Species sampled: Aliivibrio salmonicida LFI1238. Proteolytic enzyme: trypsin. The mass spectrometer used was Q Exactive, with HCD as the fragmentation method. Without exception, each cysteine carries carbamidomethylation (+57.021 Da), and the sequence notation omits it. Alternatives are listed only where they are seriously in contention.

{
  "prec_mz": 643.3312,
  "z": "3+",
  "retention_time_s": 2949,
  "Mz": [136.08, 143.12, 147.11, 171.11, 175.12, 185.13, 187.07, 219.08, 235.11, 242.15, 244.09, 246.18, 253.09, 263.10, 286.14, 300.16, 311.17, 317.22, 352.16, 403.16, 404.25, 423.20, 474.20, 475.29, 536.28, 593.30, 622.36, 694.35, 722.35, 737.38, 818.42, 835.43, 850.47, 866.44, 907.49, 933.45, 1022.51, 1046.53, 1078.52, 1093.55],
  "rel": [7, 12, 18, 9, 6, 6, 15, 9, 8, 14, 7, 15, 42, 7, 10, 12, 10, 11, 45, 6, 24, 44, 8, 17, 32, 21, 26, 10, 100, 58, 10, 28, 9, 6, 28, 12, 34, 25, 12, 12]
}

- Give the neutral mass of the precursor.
  1926.972 Da, calculated as (m/z − 1.00728) × 3.

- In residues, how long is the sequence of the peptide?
  Its length is 19 residues.

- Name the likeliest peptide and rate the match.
  DHVALGELADGLDFASAVK (confidence 0.99)

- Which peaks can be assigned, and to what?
  143.12 → int VA-CO
147.11 → y1
171.11 → int VA
185.13 → int AL
187.07 → int GE
235.11 → int DF-CO
242.15 → int ALG
244.09 → int ADG
246.18 → y2
253.09 → b2
263.10 → int DF
286.14 → int DGL
300.16 → int LGE
317.22 → y3
352.16 → b3
404.25 → y4
423.20 → b4
475.29 → y5
536.28 → b5
593.30 → b6
622.36 → y6
694.35 → a7
722.35 → b7
737.38 → y7
835.43 → b8
850.47 → y8
907.49 → y9
1022.51 → y10
1078.52 → b11
1093.55 → y11

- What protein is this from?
  Serine--tRNA ligase (serS, B6ENN5), residues 140 to 158.

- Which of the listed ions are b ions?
  b2, b3, b4, b5, b6, b7, b8 and b11.